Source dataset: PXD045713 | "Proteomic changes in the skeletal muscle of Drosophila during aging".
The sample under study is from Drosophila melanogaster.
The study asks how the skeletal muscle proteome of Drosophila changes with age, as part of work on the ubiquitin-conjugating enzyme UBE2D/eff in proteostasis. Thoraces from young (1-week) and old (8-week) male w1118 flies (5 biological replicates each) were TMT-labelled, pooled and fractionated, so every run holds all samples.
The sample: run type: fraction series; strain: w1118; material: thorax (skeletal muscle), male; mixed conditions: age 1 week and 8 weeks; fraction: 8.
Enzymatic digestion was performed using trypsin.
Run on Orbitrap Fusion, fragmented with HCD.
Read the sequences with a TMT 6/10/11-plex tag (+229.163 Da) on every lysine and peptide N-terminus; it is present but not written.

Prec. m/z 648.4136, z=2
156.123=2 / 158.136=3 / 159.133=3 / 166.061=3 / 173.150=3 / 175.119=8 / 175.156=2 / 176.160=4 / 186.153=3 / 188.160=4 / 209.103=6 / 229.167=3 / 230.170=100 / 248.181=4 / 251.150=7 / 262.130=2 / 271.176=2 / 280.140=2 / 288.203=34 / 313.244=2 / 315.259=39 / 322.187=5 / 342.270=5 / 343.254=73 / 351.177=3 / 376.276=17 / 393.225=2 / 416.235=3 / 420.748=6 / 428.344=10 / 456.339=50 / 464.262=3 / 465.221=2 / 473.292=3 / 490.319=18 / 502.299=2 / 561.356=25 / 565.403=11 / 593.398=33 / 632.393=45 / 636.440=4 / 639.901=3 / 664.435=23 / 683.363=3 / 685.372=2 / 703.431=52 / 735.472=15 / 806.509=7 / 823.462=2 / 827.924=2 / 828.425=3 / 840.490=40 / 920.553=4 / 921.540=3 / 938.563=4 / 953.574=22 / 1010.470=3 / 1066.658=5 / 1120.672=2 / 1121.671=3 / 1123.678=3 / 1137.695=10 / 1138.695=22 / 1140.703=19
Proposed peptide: IIHAAANK
P(correct): 99%
Elemental formula: C53[13C]8H104N14[15N]2O14; Explained intensity: 78%; Bond coverage: 7 of 7; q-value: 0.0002; Precursor neutral mass: 1294.813 Da
Peak annotations:
209.103: internal-HA
230.170: tag ion
251.150: internal-IH
280.140: internal-HAA
315.259: a1+
322.187: internal-IHA
343.254: b1+
351.177: internal-HAAA
376.276: y1+
393.225: internal-IHAA
420.748: y6++
428.344: a2+
456.339: b2+
473.292: y2-NH3+
490.319: y2+
561.356: y3+
565.403: a3+
593.398: b3+
632.393: y4+
636.440: a4+
639.901: p-NH3++
664.435: b4+
703.431: y5+
735.472: b5+
806.509: b6+
823.462: y6-NH3+
840.490: y6+
920.553: b7+
953.574: y7+